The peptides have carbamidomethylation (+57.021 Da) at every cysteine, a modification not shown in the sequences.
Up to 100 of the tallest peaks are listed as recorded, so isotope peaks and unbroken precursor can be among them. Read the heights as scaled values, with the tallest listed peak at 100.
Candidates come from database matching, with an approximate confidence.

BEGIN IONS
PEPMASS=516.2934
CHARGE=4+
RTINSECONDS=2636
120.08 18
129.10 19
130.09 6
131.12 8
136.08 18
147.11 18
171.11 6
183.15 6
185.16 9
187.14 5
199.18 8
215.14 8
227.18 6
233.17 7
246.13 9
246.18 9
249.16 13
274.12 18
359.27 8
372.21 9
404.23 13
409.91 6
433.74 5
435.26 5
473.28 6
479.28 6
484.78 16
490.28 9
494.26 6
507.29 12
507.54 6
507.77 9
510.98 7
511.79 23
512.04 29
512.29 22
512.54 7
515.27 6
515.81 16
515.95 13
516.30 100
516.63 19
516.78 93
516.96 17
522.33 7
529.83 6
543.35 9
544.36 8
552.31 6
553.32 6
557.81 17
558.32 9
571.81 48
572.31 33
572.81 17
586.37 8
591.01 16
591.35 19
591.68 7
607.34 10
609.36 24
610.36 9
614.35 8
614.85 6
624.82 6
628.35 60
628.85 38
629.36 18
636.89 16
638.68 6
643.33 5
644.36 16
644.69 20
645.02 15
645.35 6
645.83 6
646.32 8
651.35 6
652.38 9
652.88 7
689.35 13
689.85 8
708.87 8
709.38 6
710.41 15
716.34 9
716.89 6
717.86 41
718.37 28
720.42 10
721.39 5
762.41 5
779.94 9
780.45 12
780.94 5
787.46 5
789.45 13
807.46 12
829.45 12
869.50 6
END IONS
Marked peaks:
147.11: y1
246.18: y2
359.27: y3
522.33: y4
609.36: y5
710.41: y6
807.46: y7
404.23: y7²⁺
274.12: b2
433.74: b7²⁺
490.28: b8²⁺
571.81: b9²⁺
628.35: b10²⁺
129.10: y1-H2O
130.09: y1-NH3
789.45: y7-H2O
779.94: y13-H2O²⁺
762.41: b13-NH3²⁺
246.13: a2
511.79: prec-H2O⁴⁺
512.04: prec-NH3⁴⁺
136.08: Imm-Y
512.29: prec-NH3⁴⁺ iso1
512.54: prec-NH3⁴⁺ iso2
572.31: b9²⁺ iso1
572.81: b9²⁺ iso2
610.36: y5 iso1
628.85: b10²⁺ iso1
629.36: b10²⁺ iso2
780.45: y13-H2O²⁺ iso1
Matches:
#1 LCLVSHRLYLPTSYLVK (confident, 99%)
Intensity explained: 38%; Cleavages seen: 11 of 16; Precursor neutral mass: 2061.144 Da; Order not shown by the fragments: L1-C2, L3-R7

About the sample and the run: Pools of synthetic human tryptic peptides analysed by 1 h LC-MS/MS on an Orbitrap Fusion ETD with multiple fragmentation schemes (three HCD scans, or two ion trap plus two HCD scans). Recorded for this sample: run type: standard. Fragmentation | HCD. The sample consists of synthetic peptides.